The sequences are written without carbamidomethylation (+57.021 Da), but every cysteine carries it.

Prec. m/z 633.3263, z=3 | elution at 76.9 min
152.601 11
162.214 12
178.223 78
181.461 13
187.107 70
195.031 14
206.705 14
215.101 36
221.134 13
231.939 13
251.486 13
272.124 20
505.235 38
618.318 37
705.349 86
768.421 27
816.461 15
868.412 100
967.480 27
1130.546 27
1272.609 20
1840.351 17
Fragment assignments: {"y7+": 868.412, "y6+": 705.349, "a2+": 187.107, "y4+": 505.235, "y5+": 618.318, "b2+": 215.101, "b9+": 768.421, "y8+": 967.480, "y9+": 1130.546, "y11+": 1272.609, "b3+": 272.124}
Peptide candidates:
  DVGAAVLAAYVYSLDNTR - 99%
Modifications: none; Chemical formula: C84H132N22O28; Calculated mass: 1896.9581 Da; Cleavages seen: 9 of 17; Protein: Uncharacterized protein (MSMEG_6081, A0R565); Residues: 149-166; Protein's organism: Mycolicibacterium smegmatis

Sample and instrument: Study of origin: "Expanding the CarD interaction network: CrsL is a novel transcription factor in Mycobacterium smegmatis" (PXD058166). Taxonomy: Mycolicibacterium smegmatis. Enzyme: trypsin. Spectra were acquired by HCD fragmentation; the instrument was Orbitrap Fusion Lumos.